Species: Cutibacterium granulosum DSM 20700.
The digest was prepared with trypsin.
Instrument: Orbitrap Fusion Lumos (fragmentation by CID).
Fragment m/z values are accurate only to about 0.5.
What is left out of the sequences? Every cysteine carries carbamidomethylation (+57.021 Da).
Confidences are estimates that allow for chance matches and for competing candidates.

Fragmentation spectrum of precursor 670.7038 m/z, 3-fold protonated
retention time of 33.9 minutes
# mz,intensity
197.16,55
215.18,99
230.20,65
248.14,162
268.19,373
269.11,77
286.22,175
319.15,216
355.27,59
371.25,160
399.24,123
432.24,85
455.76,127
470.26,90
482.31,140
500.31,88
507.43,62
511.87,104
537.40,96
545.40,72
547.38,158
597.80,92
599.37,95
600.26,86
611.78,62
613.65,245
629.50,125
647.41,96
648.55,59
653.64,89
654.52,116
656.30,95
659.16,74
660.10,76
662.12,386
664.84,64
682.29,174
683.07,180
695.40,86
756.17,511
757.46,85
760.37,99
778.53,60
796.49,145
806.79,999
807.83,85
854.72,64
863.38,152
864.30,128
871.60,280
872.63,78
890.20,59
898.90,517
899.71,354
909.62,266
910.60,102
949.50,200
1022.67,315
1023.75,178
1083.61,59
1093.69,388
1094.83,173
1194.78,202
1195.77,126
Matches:
1. ITALTFGNVHGAYKPGHVK: 99%
Chemical formula: C93H144N26O24 | Precursor error: +2.4 ppm | Explained intensity: 45% | Bonds covered: 8 of 18 | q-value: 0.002 | Observed mass: 2009.090 Da | Cleavage: one end was not made by the enzyme | Residues whose order the peaks leave open: G7-V9, H10-K14, P15-K19
Peak annotations: {"537.40": "y5", "1093.69": "y10", "682.29": "y13^2", "756.17": "y14^2", "806.79": "y15^2", "863.38": "y16^2", "898.90": "y17^2", "949.50": "y18^2", "215.18": "b2", "286.22": "b3", "399.24": "b4", "500.31": "b5", "647.41": "b6", "197.16": "b2-H2O", "268.19": "b3-H2O", "482.31": "b5-H2O", "629.50": "b6-H2O", "547.38": "y10^2 or b11-H2O^2", "1094.83": "y10 M+1"}